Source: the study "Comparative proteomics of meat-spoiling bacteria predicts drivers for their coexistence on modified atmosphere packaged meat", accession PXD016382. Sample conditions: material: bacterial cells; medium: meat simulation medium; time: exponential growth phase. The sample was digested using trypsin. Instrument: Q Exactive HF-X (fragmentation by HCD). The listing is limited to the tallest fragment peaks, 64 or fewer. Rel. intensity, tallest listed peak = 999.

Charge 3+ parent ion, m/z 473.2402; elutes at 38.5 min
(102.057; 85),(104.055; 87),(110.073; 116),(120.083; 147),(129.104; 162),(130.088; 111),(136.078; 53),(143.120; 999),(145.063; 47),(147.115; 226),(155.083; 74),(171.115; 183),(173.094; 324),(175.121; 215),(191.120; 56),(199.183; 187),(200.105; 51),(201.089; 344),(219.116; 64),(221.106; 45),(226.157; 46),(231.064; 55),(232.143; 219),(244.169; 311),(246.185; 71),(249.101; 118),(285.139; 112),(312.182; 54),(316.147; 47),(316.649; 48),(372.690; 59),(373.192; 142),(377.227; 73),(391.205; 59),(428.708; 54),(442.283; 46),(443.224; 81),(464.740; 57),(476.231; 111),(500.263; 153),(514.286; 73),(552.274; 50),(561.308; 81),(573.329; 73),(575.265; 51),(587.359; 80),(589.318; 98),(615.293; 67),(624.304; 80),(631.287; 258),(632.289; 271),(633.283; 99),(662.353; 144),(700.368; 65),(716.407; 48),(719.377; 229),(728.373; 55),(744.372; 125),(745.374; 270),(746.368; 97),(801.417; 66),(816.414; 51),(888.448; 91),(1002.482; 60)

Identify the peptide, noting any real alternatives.
GISGTNSTWHMVK
Confidence in the match: high

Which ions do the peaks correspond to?
y1 +K	147.12
y2 +V	246.19
y3 +M	377.23
y4 +H	514.29
y5 +W	700.37
y6 +T	801.42
y7 +S	888.45
y9^2 +TN	552.27
y11^2 +SG	624.30
b2 +GI	171.12
y1-H2O	129.10
y1-NH3	130.09
y11-H2O^2	615.29
a2	143.12
immonium M	104.06
immonium H	110.07

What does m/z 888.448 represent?
m/z 888.448 = y7; the last 7 residues (STWHMVK), charge 1+.

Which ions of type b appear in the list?
b2.

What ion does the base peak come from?
At m/z 143.120: a2, corresponding to the first 2 residues (GI), charge 1+, minus CO.